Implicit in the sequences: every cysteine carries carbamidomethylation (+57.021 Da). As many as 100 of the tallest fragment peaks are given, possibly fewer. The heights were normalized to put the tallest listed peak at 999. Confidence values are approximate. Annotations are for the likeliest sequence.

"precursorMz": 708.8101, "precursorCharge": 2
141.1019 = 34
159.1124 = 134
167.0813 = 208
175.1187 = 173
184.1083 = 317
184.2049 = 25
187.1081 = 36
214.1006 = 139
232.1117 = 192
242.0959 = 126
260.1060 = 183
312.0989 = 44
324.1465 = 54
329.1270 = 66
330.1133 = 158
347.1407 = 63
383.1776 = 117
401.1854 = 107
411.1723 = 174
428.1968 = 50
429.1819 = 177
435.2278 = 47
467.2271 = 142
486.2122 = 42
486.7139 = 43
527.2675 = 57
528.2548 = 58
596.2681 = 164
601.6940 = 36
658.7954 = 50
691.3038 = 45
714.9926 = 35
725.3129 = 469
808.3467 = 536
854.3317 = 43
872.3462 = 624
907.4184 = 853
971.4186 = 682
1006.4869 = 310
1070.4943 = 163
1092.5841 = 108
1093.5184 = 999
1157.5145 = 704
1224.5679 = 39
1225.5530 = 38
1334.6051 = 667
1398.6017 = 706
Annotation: 175.1187 = y1; 467.2271 = y3; 596.2681 = y4; 725.3129 = y5; 872.3462 = y6; 971.4186 = y7; 486.2122 = y7++; 1070.4943 = y8; 1157.5145 = y9; 260.1060 = b2; 347.1407 = b3; 808.3467 = y6-CH4SO; 854.3317 = y6-H2O; 907.4184 = y7-CH4SO; 1006.4869 = y8-CH4SO; 1093.5184 = y9-CH4SO; 1224.5679 = y10-CH4SO; 242.0959 = b2-H2O; 329.1270 = b3-H2O; 330.1133 = b3-NH3; 428.1968 = b4-H2O; 429.1819 = b4-NH3; 527.2675 = b5-H2O; 528.2548 = b5-NH3; 232.1117 = a2; 159.1124 = internal SV-CO; 187.1081 = internal SV; 486.7139 = y7++ isotope
Rank 1: QMSVVM(ox)EEYER
Match probability: 0.99
Could also be: none
PTMs: oxidation on M6
Calculated monoisotopic mass: 1415.6061 Da
Precursor mass error: -0.3 ppm
Intensity explained: 71%
Bond coverage: 8 of 10
Observed mass: 1415.606 Da
Order not fixed by the main ion series: Q1-M2, Y9-E10

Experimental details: Organisms in this study: Spodoptera frugiperda and Trichoplusia ni. Experimental condition: strain: High Five; material: cells; extract: tryptic peptides, high pH reversed-phase prefractionated; method: MaxQuant Andromeda peak list, HCD FTMS. Protein cleavage by trypsin. Multiply charged fragments may be listed at their singly charged m/z, since the data were charge-deconvoluted.